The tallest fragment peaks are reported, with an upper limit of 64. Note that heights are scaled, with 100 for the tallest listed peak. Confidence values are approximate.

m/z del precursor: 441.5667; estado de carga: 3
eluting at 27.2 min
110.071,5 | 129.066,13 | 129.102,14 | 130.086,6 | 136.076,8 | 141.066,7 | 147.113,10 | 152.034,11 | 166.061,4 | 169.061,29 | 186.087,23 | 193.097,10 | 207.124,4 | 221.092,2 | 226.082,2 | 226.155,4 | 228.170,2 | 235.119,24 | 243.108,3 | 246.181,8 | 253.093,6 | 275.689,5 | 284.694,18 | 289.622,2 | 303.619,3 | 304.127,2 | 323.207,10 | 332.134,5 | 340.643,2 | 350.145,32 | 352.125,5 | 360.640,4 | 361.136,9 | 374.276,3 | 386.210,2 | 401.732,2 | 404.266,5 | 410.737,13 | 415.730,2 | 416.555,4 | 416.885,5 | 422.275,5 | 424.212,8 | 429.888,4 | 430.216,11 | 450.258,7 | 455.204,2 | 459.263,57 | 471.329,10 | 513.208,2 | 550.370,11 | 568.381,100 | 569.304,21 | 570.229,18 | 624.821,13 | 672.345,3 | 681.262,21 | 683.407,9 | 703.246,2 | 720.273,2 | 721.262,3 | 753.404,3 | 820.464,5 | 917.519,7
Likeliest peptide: GQGYPHDPPKVK (99%)
Modifications: none; Bond coverage: 10 of 11
Identified fragments:
110.071 → imm(H)
129.102 → y1-H2O
130.086 → y1-NH3
136.076 → imm(Y)
147.113 → y1
169.061 → b2-NH3
186.087 → b2
193.097 → GY-CO internal
207.124 → PH-CO internal
221.092 → GY internal
226.082 → b3-NH3
226.155 → PK internal
228.170 → y2-H2O
235.119 → PH internal
243.108 → b3
246.181 → y2
253.093 → HD internal
284.694 → y5²⁺
323.207 → PPK internal
350.145 → PHD internal
374.276 → y3
401.732 → y7-H2O²⁺
410.737 → y7²⁺
422.275 → PPKV internal
450.258 → y8-H2O²⁺
455.204 → GYPH internal
459.263 → y8²⁺
471.329 → y4
513.208 → YPHD internal
568.381 → y5
569.304 → y10²⁺
624.821 → y11-NH3²⁺
672.345 → PHDPPK internal
683.407 → y6
820.464 → y7
917.519 → y8

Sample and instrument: Species sampled: Homo sapiens. Tandem mass spectra were obtained by HCD.